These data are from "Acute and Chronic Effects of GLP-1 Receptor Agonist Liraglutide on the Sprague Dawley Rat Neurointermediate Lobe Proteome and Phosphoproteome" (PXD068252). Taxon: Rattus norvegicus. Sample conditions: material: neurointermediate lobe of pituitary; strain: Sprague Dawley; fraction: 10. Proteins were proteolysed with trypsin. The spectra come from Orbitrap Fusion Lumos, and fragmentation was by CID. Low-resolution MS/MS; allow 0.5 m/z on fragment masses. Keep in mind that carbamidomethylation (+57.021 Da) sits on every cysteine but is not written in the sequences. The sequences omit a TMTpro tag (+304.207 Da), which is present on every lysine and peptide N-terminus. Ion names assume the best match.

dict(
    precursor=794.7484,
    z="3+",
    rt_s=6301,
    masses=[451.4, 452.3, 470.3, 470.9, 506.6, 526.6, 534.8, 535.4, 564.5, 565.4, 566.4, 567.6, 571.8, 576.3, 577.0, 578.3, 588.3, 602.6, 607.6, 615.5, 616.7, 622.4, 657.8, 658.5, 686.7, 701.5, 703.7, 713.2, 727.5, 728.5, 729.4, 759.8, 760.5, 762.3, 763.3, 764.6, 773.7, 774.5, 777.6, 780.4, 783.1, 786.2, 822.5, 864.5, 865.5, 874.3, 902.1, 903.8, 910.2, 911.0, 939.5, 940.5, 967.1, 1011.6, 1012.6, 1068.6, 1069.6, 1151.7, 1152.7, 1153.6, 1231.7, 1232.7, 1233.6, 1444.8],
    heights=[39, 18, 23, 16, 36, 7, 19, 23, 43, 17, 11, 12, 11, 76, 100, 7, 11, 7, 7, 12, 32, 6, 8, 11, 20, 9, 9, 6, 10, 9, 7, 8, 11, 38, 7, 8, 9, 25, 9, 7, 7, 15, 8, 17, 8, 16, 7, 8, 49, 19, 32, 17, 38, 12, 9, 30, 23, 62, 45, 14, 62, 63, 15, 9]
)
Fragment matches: 451.4 y1, 470.3 y5²⁺, 534.8 b8²⁺, 564.5 y2, 565.4 y2 M+1, 576.3 y7²⁺, 616.7 b9²⁺, 657.8 y8²⁺, 686.7 y9²⁺, 727.5 y3, 864.5 b6, 865.5 b6 M+1, 910.2 b14²⁺, 939.5 y5, 940.5 y5 M+1, 1011.6 b7, 1012.6 b7 M+1, 1068.6 b8, 1069.6 b8 M+1, 1151.7 y7, 1152.7 y7 M+1, 1231.7 b9
Proposed peptide: FGGPSNFGYPDPDYLK
How sure: 99%
Modified residues: only the fixed ones; Explained intensity: 49%; Bond coverage: 8 of 15; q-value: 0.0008; Protein's organism: Rattus norvegicus; Residues whose order the peaks leave open: F1-N6, P10-D11, P12-D13